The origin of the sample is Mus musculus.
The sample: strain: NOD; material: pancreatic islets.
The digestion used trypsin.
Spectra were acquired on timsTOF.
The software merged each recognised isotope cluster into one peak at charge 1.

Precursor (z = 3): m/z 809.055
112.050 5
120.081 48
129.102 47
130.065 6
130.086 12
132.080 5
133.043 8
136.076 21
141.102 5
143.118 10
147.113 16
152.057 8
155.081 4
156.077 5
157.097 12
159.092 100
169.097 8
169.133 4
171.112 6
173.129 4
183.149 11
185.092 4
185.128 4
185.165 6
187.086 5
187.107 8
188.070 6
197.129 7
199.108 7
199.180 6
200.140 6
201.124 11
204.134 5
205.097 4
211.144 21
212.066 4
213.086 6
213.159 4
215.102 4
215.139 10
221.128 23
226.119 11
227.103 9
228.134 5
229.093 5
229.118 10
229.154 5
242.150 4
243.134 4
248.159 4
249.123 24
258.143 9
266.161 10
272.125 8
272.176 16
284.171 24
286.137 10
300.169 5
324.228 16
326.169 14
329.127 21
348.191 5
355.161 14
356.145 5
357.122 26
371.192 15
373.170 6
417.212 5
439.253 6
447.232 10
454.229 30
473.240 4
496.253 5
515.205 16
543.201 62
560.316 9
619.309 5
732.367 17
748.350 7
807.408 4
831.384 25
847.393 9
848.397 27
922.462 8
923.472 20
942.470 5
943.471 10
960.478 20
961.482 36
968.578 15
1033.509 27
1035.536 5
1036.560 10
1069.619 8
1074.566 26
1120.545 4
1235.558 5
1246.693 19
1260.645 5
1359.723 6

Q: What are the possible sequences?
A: (cam)-VESVFETLVEDSPEEESTLTK (highly likely)

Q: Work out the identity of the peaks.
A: y1 at 147.11 | y2 at 248.16 | y7 at 807.41 | y9 at 1033.51 | y10 at 1120.55 | y11 at 1235.56 | b1 at 157.10 | b2 at 286.14 | b3 at 373.17 | b5 at 619.31 | b6 at 748.35 | y1-NH3 at 130.09 | y5-H2O²⁺ at 266.16 | b3-H2O at 355.16 | b4-H2O at 454.23 | b7-H2O at 831.38 | a1 at 129.10 | a2 at 258.14 | internal PEE at 356.15 | Imm-F at 120.08

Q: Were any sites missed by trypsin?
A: The peptide contains none.

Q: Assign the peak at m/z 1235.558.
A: m/z 1235.558 is labelled y11, which refers to the last 11 residues (DSPEEESTLTK), charge 1+.

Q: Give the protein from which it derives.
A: Hypoxia up-regulated protein 1 (Hyou1, Q9JKR6), residues 556 to 576.

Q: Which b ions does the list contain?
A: b1, b2, b3, b5 and b6.